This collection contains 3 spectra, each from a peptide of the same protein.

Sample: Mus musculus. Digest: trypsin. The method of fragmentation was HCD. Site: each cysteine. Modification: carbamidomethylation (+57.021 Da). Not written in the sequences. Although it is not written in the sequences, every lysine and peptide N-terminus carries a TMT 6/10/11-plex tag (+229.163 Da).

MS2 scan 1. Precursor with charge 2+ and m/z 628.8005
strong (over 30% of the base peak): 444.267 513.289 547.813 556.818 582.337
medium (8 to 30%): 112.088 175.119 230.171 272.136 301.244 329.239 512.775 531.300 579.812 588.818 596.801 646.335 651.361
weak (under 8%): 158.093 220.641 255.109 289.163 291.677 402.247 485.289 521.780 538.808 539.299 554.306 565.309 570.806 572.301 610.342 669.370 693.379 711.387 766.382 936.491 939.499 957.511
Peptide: VDS(ph)PM(ox)LNR
Assignment confidence: 99%
Ion assignments: 112.088 = imm. R-NH3, 158.093 = y1-NH3, 175.119 = y1, 230.171 = cleaved tag, 272.136 = y2-NH3, 289.163 = y2, 301.244 = a1, 329.239 = b1, 402.247 = y3, 444.267 = b2, 513.289 = b3-H3PO4, 579.812 = precursor-H3PO4^2+, 582.337 = y5-CH4SO, 596.801 = precursor-CH4SO^2+, 610.342 = b4-H3PO4, 646.335 = y5

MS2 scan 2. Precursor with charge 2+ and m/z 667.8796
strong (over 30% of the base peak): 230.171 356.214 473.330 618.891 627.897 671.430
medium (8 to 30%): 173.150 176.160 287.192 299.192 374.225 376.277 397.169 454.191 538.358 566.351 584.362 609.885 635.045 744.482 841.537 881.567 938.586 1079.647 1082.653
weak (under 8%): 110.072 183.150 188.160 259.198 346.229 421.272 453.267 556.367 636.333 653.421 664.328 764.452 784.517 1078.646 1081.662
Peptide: GS(ph)PLPTPK
Assignment confidence: 99%
Ion assignments: 230.171 = cleaved tag, 259.198 = a1, 287.192 = b1, 356.214 = b2-H3PO4, 376.277 = y1, 453.267 = b3-H3PO4, 454.191 = b2, 473.330 = y2, 556.367 = y3-H2O, 566.351 = b4-H3PO4, 618.891 = precursor-H3PO4^2+, 636.333 = a4, 653.421 = y4-H2O, 664.328 = b4, 671.430 = y4, 764.452 = b6-H3PO4, 784.517 = y5, 881.567 = y6

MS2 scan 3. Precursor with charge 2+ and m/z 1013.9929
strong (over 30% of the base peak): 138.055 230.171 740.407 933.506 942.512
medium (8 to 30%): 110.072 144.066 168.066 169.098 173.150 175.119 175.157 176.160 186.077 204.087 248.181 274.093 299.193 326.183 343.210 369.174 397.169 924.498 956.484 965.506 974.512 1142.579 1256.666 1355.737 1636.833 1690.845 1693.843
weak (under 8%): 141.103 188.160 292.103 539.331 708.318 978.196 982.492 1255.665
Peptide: S(ph)M(ox)EVLSVTDGGSPVPAR
Assignment confidence: 99%
Ion assignments: 175.119 = y1, 230.171 = cleaved tag, 326.183 = y3-NH3, 343.210 = y3, 369.174 = a1, 397.169 = b1, 539.331 = y5, 708.318 = b4-CH4SO, 740.407 = y8, 956.484 = y10, 1142.579 = y12, 1255.665 = y13

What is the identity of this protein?
Serine/threonine-protein kinase BRSK2 (Brsk2, Q69Z98).

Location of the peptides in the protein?
VDSPMLNR (366-373), SMEVLSVTDGGSPVPAR (383-399), GSPLPTPK (439-446).

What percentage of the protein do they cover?
4% of the sequence (33 out of 735 residues).